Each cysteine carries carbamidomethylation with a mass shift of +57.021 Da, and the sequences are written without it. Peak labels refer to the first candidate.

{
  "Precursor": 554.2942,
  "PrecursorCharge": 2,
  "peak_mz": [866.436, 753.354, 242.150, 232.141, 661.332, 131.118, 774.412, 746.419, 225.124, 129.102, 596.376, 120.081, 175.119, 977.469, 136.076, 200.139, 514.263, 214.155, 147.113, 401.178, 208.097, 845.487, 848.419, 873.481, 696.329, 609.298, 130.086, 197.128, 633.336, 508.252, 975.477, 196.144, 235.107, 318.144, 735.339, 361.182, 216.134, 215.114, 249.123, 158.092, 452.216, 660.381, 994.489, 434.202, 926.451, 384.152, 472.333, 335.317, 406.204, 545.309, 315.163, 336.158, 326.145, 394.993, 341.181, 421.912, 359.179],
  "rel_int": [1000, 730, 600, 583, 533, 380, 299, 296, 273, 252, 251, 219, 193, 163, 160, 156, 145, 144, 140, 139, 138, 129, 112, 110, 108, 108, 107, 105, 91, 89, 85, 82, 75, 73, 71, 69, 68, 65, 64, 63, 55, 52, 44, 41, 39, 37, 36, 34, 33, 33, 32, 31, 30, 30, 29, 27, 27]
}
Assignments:
Imm-F	120.081
y1-NH3	158.092
y1	175.119
a2	214.155
y2-NH3	215.114
b2-NH3	225.124
y2	232.141
b2	242.150
internal-TF	249.123
internal-STF-H2O	318.144
internal-STF	336.158
y3	361.182
y4	508.252
y5	609.298
y6	696.329
y7-H2O	735.339
y7	753.354
y8-H2O	848.419
y8	866.436
y9-NH3	977.469
y9	994.489
Putative peptide: IQIGSTFEGR [high]
Modifications: none
Theoretical neutral mass: 1106.5720 Da
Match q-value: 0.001
Protein match: Carboxypeptidase A1 (Cpa1, Q7TPZ8)
Organism: Mus musculus
Precursor neutral mass: 1106.574 Da
Residues the ladder does not order: none

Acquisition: Sampled organism(s): Mus musculus. Conditions of this sample: material: small intestine-derived extracellular vesicles; treatment: high-fat diet; extract: ultracentrifugation and sucrose cushion EV pellet. Protease for the digest: trypsin. The peptides were measured on Q Exactive HF.